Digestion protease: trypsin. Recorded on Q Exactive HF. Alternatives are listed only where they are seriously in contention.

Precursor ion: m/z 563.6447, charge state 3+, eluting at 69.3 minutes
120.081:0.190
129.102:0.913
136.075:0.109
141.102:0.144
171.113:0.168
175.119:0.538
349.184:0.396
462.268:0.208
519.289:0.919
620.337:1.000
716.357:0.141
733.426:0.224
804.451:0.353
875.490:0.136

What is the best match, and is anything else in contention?
LKDAASEVAALTGLSSR (0.98)

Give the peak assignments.
171.113: internal VA, 175.119: y(1), 349.184: y(3), 462.268: y(4), 519.289: y(5), 620.337: y(6), 733.426: y(7), 804.451: y(8), 875.490: y(9)

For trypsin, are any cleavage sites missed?
The enzyme failed to cut after K2, giving a count of 1.

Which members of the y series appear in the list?
y1, y3, y4, y5, y6, y7, y8 and y9.

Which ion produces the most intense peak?
The peak at m/z 620.337 is the ion y(6), which here means the last 6 residues (TGLSSR), charge 1+.